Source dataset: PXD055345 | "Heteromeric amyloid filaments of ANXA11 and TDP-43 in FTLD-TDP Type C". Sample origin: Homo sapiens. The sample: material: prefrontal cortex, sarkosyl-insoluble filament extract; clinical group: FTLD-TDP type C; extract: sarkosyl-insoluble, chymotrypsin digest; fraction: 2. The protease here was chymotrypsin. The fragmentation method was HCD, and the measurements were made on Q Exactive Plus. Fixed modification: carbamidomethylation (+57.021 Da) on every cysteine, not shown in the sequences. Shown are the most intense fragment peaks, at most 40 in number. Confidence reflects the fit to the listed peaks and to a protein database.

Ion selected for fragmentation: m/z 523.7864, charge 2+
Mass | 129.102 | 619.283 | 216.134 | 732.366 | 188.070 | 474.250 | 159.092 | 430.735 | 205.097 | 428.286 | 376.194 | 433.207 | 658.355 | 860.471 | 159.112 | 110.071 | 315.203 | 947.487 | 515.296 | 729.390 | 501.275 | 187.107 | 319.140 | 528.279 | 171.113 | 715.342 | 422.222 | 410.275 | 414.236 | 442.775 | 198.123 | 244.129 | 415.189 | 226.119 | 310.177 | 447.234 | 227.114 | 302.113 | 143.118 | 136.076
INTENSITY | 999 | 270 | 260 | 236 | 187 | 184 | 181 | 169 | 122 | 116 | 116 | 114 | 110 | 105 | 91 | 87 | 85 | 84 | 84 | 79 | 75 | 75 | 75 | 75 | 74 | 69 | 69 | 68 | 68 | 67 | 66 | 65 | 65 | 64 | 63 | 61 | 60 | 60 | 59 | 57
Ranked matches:
* VSKIGDKNW, 0.99
Mods: none | Precursor mass error: +2.5 ppm | Bond coverage: 7 of 8 | From protein: Cytoskeleton-associated protein 5 (CKAP5, Q14008) | Measured neutral mass: 1045.558 Da
Peak assignments: 619.283 y5; 216.134 internal-SK; 732.366 y6; 474.250 y8++; 159.092 W immonium; 430.735 y7++; 205.097 y1; 428.286 b4; 159.112 a2; 315.203 b3; 947.487 y8; 187.107 b2; 319.140 y2; 171.113 internal-IG; 715.342 y6-NH3; 422.222 y7-NH3++; 410.275 b4-H2O; 414.236 internal-KIGD; 198.123 internal-SK-H2O; 244.129 internal-DK; 447.234 y3; 302.113 y2-NH3; 143.118 internal-IG-CO